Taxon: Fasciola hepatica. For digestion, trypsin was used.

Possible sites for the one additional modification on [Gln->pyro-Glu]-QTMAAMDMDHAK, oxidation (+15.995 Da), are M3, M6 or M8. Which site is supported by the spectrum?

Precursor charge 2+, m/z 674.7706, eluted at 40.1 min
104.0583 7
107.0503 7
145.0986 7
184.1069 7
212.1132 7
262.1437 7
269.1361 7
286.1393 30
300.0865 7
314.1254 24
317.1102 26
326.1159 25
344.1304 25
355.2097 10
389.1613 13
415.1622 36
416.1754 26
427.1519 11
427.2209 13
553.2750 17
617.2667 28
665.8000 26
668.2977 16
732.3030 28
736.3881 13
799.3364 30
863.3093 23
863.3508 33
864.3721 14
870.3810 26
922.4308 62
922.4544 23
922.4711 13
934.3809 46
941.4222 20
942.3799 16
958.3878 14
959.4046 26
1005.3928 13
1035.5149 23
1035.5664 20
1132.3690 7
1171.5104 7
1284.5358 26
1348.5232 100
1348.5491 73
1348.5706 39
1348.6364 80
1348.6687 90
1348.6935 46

y5 at 617.2667 and y6 at 732.3030: consistent with M8, not with M6. A fit to y5 at 617.2667, y7 at 863.3508 and y8 at 934.3809 is obtained with M8 and not with M3. It sits on M8: [Gln->pyro-Glu]-QTMAAMDM[Oxidation]DHAK.

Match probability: 99%
Annotated peaks: 934.38 y8, 415.16 b4, 863.35 y7, 617.27 y5, 732.30 y6, 870.38 y8-CH4SO, 344.13 b3, 326.12 b3-H2O, 941.42 y9-CH4SO, 553.28 y5-CH4SO, 668.30 y6-CH4SO, 1005.39 y9, 355.21 y3